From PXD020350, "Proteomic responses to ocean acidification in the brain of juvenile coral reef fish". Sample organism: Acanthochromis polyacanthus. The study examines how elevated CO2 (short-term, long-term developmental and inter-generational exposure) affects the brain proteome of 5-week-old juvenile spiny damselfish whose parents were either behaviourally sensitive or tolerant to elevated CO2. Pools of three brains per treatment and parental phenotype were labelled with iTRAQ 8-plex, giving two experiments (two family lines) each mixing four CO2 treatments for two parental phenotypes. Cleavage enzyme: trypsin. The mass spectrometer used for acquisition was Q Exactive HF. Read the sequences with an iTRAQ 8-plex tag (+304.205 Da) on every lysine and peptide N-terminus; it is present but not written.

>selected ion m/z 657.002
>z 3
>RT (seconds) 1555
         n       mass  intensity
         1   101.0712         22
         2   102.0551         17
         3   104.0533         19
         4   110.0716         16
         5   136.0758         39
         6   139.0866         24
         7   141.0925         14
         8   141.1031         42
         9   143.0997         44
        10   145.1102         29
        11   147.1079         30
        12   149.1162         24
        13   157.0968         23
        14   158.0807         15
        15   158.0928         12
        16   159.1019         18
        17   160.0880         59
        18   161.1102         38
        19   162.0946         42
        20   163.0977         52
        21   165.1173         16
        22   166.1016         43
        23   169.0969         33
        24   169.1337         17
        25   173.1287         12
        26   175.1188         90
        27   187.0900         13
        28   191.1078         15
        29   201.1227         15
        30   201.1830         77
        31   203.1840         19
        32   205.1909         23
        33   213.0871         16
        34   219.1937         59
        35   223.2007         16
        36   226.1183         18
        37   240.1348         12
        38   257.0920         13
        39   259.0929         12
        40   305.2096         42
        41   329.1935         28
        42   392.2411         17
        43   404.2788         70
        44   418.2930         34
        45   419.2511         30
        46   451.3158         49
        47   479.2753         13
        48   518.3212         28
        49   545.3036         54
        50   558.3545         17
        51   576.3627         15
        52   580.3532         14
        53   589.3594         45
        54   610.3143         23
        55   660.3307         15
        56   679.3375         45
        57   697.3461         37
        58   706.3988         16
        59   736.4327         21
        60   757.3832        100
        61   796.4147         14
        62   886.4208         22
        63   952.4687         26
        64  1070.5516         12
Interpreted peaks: y1 +R = 175.1188, y4 +LQE = 545.3036, y5 +D = 660.3307, y6 +P = 757.3832, y7 +E = 886.4208, b1 +S = 392.2411, b2 +S = 479.2753, b3 +M = 610.3143, b4 +S = 697.3461, b5 +V = 796.4147, y1-NH3 = 158.0928, b4-H2O = 679.3375, b7-H2O = 952.4687, immonium Q = 101.0712, immonium E = 102.0551, immonium M = 104.0533, intact tag = 305.2096
Top hit: SSMSVSSLEPDLQER (99%)
Modifications: only the fixed ones; Theoretical neutral mass: 1967.9777 Da; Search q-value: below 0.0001; Taxon: Acanthochromis polyacanthus; Observed mass: 1967.984 Da